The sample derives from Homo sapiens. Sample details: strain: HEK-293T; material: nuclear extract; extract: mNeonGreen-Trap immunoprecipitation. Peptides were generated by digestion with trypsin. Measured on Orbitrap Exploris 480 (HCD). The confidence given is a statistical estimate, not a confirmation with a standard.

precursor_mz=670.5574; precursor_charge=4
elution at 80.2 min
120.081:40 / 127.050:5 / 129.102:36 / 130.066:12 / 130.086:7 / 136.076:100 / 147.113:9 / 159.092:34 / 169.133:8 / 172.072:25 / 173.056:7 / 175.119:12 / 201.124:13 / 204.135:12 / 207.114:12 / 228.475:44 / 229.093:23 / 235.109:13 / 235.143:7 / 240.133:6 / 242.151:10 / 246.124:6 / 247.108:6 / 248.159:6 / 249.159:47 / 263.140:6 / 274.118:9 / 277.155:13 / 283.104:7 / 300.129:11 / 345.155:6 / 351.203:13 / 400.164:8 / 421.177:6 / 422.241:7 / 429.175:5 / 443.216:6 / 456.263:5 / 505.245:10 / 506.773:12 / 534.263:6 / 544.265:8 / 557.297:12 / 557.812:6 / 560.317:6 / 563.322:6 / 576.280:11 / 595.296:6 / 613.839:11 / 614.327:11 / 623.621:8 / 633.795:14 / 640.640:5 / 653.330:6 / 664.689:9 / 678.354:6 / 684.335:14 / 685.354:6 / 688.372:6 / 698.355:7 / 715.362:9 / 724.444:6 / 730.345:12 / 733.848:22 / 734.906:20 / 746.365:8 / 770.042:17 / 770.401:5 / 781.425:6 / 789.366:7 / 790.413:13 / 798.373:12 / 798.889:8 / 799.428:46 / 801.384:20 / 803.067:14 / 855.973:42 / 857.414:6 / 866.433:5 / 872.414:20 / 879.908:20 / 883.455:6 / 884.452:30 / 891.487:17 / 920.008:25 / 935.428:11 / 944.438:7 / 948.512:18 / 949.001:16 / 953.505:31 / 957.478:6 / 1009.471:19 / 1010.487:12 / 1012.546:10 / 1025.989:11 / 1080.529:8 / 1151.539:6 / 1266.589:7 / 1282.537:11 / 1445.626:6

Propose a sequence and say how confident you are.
{"GDSWAYIQYESLDAAHAAWTHMR": 0.99}

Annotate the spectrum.
immonium Y at 136.076 | immonium W at 159.092 | b2 at 173.056 | y1 at 175.119 | SWA internal at 345.155 | y3 at 443.216 | y8(2+) at 505.245 | y4 at 544.265 | y10(2+) at 576.280 | y11(2+) at 633.795 | y5 at 730.345 | y13(2+) at 733.848 | y14-18(2+) at 789.366 | y14(2+) at 798.373 | y6 at 801.384 | y7 at 872.414 | y15(2+) at 879.908 | y16-17(2+) at 935.428 | y8 at 1009.471 | y9 at 1080.529 | y10 at 1151.539 | y11 at 1266.589 | b11-18 at 1282.537

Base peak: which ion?
For m/z 136.076, the assignment is immonium Y: the immonium ion of tyrosine.

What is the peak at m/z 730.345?
m/z 730.345 corresponds to y5, i.e. the last 5 residues (WTHMR), charge 1+.

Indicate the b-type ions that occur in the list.
b2.